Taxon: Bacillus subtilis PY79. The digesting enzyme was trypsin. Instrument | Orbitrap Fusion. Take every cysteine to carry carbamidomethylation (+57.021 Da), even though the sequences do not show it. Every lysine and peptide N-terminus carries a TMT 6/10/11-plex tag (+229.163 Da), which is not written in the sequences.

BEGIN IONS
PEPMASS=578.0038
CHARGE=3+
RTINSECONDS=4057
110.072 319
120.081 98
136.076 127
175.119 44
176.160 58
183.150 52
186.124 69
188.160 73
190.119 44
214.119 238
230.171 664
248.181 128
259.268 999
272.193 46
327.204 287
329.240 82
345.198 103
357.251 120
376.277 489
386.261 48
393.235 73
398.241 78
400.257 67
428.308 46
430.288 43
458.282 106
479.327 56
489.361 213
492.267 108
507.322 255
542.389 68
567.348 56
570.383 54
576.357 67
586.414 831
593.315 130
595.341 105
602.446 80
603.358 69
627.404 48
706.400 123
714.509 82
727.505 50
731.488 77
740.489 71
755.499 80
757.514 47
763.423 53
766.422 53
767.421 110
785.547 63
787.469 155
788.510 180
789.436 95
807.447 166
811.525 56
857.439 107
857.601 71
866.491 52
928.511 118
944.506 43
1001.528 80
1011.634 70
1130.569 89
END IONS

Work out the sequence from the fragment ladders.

Precursor (3+) at m/z 578.0038: neutral mass 1730.990 Da.

We read the y series from the C-terminus, starting from water plus a proton (19.018):
y1 376.277: +357.259 = K(+229.16)
y2 489.361: +113.084 = L/I
y3 602.446: +113.085 = L/I
y4 731.488: +129.042 = E
y5 788.510: +57.022 = G
From the end of the y ladder to the whole peptide (MH+): 943.49 = an unassigned stretch

Here is the b series, read from the N-terminus and starting from a proton (1.007):
b2 492.267: +491.260 = maybe D + F, or M + M, after taking off the terminal +229.16; order not shown
b3 593.315: +101.048 = T
b4 706.400: +113.085 = L/I
b5 807.447: +101.047 = T
b6 944.506: +137.059 = H
b7 1001.528: +57.022 = G
b8 1130.569: +129.041 = E
The whole peptide (MH+ - H2O) lies 583.42 above the last b ion, matching an unassigned stretch

Combined: [491.260]TLTHGELLK. These steps give only the mass of each gap. L is written for L/I.

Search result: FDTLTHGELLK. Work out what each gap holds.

(tmt)-FD weighs 491.258, for the gap of 491.260.
Peptide mass: 1730.997 Da (calculated).

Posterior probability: 99%
Annotation: 110.072 imm. H, 120.081 imm. F, 230.171 intact tag, 376.277 y1+, 489.361 y2+, 492.267 b2+, 593.315 b3+, 602.446 y3+, 706.400 b4+, 731.488 y4+, 788.510 y5+, 789.436 b5-H2O+, 807.447 b5+, 944.506 b6+, 1001.528 b7+, 1130.569 b8+